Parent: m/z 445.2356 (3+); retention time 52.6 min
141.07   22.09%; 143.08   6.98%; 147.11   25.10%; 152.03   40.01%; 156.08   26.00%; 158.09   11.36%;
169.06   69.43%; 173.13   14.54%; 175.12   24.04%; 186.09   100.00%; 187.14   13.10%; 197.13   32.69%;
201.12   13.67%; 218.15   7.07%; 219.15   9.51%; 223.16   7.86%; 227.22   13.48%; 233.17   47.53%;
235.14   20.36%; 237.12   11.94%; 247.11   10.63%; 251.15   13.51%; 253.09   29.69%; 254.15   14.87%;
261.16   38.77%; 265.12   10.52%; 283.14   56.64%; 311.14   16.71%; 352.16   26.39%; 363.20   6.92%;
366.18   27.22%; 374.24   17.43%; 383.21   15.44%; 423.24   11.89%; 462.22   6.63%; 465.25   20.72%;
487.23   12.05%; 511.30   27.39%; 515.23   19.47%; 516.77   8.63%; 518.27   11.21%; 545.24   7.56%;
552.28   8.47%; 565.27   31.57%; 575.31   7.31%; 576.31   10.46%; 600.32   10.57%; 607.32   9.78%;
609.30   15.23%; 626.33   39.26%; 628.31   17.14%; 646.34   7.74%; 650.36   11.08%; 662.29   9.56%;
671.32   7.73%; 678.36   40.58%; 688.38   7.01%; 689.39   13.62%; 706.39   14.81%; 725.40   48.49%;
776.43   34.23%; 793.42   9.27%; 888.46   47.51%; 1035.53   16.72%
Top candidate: GQIFYVDHINK 99%
Elemental formula: C62H92N16O17
Calculated monoisotopic mass: 1332.6826 Da
Error: +1.7 ppm
From protein: WW domain-containing oxidoreductase (wwox, Q803A8)
Protein's organism: Danio rerio
Order not fixed by the main ion series: G1-Q2
What each peak is:
147.11: y1
261.16: y2
374.24: y3
511.30: y4
626.33: y5
725.40: y6
363.20: y6 2+
888.46: y7
1035.53: y8
518.27: y8 2+
186.09: b2
609.30: b5
169.06: b2-NH3
158.09: a2
352.16: VDH internal
366.18: DHI internal
465.25: VDHI internal
515.23: YVDH internal
552.28: QIFY internal

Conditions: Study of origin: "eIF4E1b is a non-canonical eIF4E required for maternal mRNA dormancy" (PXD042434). Sample source (organism): Danio rerio. Proteolysis was carried out with trypsin. Ions fragmented via HCD.